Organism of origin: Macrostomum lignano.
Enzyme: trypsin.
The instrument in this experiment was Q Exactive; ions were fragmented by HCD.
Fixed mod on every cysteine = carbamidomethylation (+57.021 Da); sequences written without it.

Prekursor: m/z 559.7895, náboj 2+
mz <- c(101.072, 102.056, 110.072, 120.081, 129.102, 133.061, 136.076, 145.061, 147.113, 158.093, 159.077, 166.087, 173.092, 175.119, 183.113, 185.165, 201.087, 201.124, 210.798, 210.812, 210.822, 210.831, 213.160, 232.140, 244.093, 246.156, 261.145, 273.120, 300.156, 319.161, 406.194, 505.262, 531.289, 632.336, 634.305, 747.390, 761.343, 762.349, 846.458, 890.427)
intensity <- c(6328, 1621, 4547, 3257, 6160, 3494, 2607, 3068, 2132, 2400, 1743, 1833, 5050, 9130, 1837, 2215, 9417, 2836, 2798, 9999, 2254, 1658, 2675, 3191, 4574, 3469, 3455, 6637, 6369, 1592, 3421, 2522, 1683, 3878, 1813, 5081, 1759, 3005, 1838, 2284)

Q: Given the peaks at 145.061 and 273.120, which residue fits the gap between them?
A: Peak-to-peak difference 128.059; matches glutamine (Q), residue mass 128.059.

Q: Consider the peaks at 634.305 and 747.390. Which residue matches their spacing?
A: Spacing 113.085 -> leucine or isoleucine (L/I), residue mass 113.084.

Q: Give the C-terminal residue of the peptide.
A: K, that is, lysine.

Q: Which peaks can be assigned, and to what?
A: 101.072: immonium Q | 102.056: immonium E | 129.102: y1-H2O | 145.061: b2 | 147.113: y1 | 273.120: b3 | 319.161: y3 | 406.194: y4 | 505.262: y5 | 634.305: y6 | 747.390: y7 | 846.458: y8

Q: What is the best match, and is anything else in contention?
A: SGQVLEVSGDK (0.99)

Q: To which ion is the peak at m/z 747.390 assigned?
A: Identity of m/z 747.390: y7 - the last 7 residues (LEVSGDK), charge 1+.

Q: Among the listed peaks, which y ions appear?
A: y1, y3, y4, y5, y6, y7 and y8.